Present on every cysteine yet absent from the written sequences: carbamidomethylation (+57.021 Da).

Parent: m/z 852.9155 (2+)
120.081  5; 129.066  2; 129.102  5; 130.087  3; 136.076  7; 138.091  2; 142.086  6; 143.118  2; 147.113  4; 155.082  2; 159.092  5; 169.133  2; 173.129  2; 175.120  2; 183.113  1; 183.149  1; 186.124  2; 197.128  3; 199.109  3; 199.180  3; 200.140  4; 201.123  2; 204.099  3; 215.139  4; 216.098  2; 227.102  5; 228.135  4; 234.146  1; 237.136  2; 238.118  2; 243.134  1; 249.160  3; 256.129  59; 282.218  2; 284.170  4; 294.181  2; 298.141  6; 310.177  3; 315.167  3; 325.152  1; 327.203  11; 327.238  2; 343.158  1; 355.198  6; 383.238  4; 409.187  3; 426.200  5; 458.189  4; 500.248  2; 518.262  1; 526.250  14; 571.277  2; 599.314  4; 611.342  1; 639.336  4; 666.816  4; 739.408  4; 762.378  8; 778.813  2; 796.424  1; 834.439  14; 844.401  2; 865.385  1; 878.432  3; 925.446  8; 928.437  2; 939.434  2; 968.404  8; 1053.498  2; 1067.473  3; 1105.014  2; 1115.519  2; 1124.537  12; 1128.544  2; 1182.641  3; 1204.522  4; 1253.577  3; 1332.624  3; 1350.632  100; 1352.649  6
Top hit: [+27.9949]-LNVPEAQYYTDVHK
How sure: fairly confident, 85%
Elemental formula: C77H113N19O25; Theoretical neutral mass: 1703.8155 Da; Mass error: +0.6 ppm; Explained intensity: 65%; Cleavages seen: 12 of 13; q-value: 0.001; Organism: Flavobacterium johnsoniae; Observed mass: 1703.816 Da; Order taken from the database: T10-D11
Fragment assignments: 1350.632: y11; 256.129: b2; 1124.537: y9; 327.203: a3; 925.446: y7; 762.378: y6; 136.076: Imm-Y; 355.198: b3; 298.141: int. PEA; 142.086: b1; 426.200: int. PEAQ; 129.102: y1-H2O; 227.102: int. PE; 599.314: y5; 228.135: a2; 666.816: y11-H2O^2; 383.238: y3; 284.170: y2; 147.113: y1; 1332.624: y11-H2O; 197.128: int. VP; 199.109: int. PE-CO; 130.087: y1-NH3; 1253.577: y10; 238.118: b2-H2O; 169.133: int. VP-CO; 1053.498: y8; 844.401: precursor-NH3^2; 237.136: int. VH

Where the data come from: The sample derives from Flavobacterium johnsoniae. Sample details: strain: CJ1827 (streptomycin-resistant derivative of ATCC 17061); material: cell lysate; medium: Casitone Yeast Extract (CYE); extract: anti-GFP co-immunoprecipitation after DSSO cross-linking. Digestion was done with trypsin. Measured on Q Exactive Plus. The software merged each recognised isotope cluster into one peak at charge 1.